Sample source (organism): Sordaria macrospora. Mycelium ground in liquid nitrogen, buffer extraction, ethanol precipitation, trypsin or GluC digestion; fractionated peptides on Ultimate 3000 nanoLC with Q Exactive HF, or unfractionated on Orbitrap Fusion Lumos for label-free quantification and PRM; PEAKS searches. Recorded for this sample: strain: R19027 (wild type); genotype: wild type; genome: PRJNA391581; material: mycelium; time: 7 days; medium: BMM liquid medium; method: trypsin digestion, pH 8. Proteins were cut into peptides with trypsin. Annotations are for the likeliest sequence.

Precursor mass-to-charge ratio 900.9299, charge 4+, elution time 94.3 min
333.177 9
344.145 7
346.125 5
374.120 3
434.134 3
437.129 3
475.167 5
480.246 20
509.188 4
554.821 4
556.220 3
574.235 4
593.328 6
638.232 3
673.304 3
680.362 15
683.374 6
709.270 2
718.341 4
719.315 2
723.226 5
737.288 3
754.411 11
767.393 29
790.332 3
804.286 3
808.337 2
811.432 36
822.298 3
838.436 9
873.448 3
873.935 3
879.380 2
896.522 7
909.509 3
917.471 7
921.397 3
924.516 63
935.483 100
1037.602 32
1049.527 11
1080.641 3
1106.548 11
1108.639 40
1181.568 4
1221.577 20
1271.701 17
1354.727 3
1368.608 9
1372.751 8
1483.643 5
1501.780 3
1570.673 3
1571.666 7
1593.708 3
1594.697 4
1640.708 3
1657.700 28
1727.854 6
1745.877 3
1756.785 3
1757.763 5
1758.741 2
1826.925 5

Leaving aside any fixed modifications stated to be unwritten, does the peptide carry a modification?
Yes; oxidation on M23 and deamidation on N24.

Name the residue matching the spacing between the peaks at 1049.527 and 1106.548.
A gap of 57.021 fits glycine (G), residue mass 57.021.

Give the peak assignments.
y3 at 333.177, y4 at 480.246, y5 at 593.328, y6 at 680.362, y7 at 767.393, y8 at 838.436, y9 at 935.483, y10 at 1049.527, y11 at 1106.548, y12 at 1221.577, y13 at 1368.608, y14 at 1483.643, y15 at 1570.673, y16 at 1657.700, y17 at 1756.785, b7 at 683.374, b8 at 754.411, b9 at 811.432, b10 at 924.516, b11 at 1037.602, b12 at 1108.639, b12(2+) at 554.821, b13 at 1271.701, b14 at 1372.751, b15 at 1501.780, b17 at 1745.877, y9-H2O at 917.471, y16-CH4SO at 1593.708, b14-H2O at 1354.727, b17-H2O at 1727.854, b18-H2O at 1826.925, b23-H2O(2+) at 1181.568, a10 at 896.522, a12 at 1080.641, int. DEV at 344.145, int. TED at 346.125, int. EDE at 374.120, int. M[+15.9949]N[+0.9840]GN at 434.134, int. TEDE at 475.167, int. YTED at 509.188

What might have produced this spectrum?
KASEGPLAGILAYTEDEVVSSDM[+15.9949]N[+0.9840]GNPASSIFDAK
Certainty: confident

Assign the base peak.
The ion y9 gives the peak at m/z 935.483; it corresponds to the last 9 residues (PASSIFDAK), charge 1+.

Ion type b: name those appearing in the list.
b7, b8, b9, b10, b11, b12, b13, b14, b15 and b17.

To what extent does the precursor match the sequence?
Expected m/z 900.9279; deviation +2.2 ppm.